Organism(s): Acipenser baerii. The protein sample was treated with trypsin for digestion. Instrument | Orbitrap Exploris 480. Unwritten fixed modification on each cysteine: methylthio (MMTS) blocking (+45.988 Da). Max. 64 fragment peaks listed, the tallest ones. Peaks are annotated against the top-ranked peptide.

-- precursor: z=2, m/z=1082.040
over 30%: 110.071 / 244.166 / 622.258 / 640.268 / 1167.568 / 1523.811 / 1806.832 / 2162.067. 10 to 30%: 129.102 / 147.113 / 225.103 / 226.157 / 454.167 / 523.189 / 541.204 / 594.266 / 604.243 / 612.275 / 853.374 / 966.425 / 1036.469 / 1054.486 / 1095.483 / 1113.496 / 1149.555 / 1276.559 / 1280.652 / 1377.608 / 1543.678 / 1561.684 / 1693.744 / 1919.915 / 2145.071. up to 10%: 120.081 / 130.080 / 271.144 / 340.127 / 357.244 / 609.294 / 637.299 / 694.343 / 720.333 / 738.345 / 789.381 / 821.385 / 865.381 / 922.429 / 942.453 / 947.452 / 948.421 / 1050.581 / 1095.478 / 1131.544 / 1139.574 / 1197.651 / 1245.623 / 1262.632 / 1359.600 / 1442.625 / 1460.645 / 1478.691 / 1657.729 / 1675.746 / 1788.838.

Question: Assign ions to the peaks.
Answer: 110.071: H immonium; 120.081: F immonium; 129.102: y1-H2O; 147.113: y1; 226.157: y2-H2O; 244.166: y2; 340.127: b3; 454.167: b4; 523.189: b5-H2O; 541.204: b5; 612.275: a6; 622.258: b6-H2O; 637.299: int. PQTFY; 640.268: b6; 738.345: int. PQTFYT; 865.381: b8; 948.421: b9-H2O; 966.425: b9; 1050.581: y9; 1095.483: b10-H2O; 1113.496: b10; 1197.651: y10; 1276.559: b11; 1359.600: b12-H2O; 1377.608: b12; 1460.645: b13-H2O; 1523.811: y13; 1561.684: b14-H2O; 1675.746: b15-H2O; 1693.744: b15; 1806.832: b16; 1919.915: b17

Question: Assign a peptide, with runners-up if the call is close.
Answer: HSDNSVPQTFYTTTNLIPK
Chance of being right: 99%